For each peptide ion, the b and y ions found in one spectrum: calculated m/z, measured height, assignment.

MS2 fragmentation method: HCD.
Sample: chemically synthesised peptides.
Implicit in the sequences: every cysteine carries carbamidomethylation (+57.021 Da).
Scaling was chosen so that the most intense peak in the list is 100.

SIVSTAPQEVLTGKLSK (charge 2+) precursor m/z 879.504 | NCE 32
(147.113 6%) y1
(201.123 44%) b2
(234.145 8%) y2
(300.192 19%) b3
(347.229 7%) y3
(387.224 4%) b4
(475.324 3%) y4
(532.345 13%) y5
(551.827 2%) y10^2
(559.309 2%) b6
(600.353 34%) y11^2
(633.393 17%) y6
(635.872 5%) y12^2
(686.396 2%) y13^2
(729.912 7%) y14^2
(746.477 15%) y7
(779.446 7%) y15^2
(845.545 10%) y8
(913.463 2%) b9
(974.588 10%) y9
(1102.647 5%) y10
(1199.699 100%) y11
(1270.737 20%) y12
(1371.784 10%) y13
(1458.816 17%) y14
(1557.885 4%) y15

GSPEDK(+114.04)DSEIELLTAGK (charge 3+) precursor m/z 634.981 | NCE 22
(145.061 14%) b2
(204.134 7%) y2
(275.171 8%) y3
(366.219 4%) y7^2
(371.156 3%) b4
(376.219 27%) y4
(422.761 18%) y8^2
(489.303 32%) y5
(530.215 10%) b9^2
(530.798 3%) y10^2
(586.757 11%) b10^2
(602.387 42%) y6
(651.278 12%) b11^2
(707.820 8%) b12^2
(709.380 5%) y12^2
(728.321 3%) b6
(731.430 68%) y7
(764.362 3%) b13^2
(766.894 11%) y13^2
(831.415 8%) y14^2
(843.348 3%) b7
(844.514 29%) y8
(879.941 100%) y15^2
(930.380 3%) b8
(973.556 5%) y9
(1059.422 22%) b9
(1172.507 5%) b10
(1175.615 3%) y11
(1301.549 3%) b11

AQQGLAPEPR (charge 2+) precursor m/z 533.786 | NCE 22
(200.103 57%) b2
(272.172 15%) y2
(328.162 23%) b3
(370.208 4%) y7^2
(385.183 6%) b4
(434.238 47%) y8^2
(498.267 100%) y4
(569.304 79%) y5
(682.388 11%) y6
(739.410 51%) y7
(795.400 4%) b8
(867.468 60%) y8

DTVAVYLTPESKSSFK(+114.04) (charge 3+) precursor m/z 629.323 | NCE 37
(217.082 30%) b2
(261.156 3%) y1
(316.150 17%) b3
(387.187 19%) b4
(486.256 4%) b5
(512.259 38%) y8^2
(562.783 5%) y9^2
(649.319 2%) b6
(710.383 9%) y5
(797.415 33%) y6
(926.458 20%) y7
(1023.511 100%) y8
(1124.558 32%) y9
(1237.642 12%) y10
(1400.706 4%) y11

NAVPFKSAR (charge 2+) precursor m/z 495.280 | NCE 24
(186.087 20%) b2
(285.156 38%) b3
(333.188 1%) y3
(353.206 20%) y6^2
(402.740 14%) y7^2
(438.259 2%) y8^2
(608.352 2%) y5
(705.404 100%) y6
(804.473 5%) y7

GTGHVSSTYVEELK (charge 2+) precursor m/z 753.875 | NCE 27
(147.113 10%) y1
(260.197 15%) y2
(353.157 31%) b4
(389.239 7%) y3
(441.234 15%) y7^2
(445.704 1%) b9^2
(452.225 43%) b5
(495.238 3%) b10^2
(518.282 7%) y4
(528.266 6%) y9^2
(539.257 11%) b6
(559.759 6%) b11^2
(617.350 4%) y5
(624.281 4%) b12^2
(626.289 3%) b7
(646.330 100%) y11^2
(674.841 19%) y12^2
(725.365 4%) y13^2
(727.337 8%) b8
(780.414 4%) y6
(881.461 4%) y7
(890.400 6%) b9
(968.494 12%) y8
(989.469 7%) b10
(1055.526 60%) y9
(1118.511 6%) b11
(1154.594 26%) y10
(1247.554 11%) b12
(1360.638 4%) b13

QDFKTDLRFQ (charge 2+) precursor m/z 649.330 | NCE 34
(147.076 91%) y1
(244.093 32%) b2
(294.145 10%) y2
(391.161 12%) b3
(450.246 8%) y3
(454.253 13%) y7^2
(527.788 10%) y8^2
(563.330 100%) y4
(576.296 7%) b9^2
(585.301 10%) y9^2
(678.357 35%) y5
(779.405 91%) y6
(907.500 31%) y7
(1054.568 27%) y8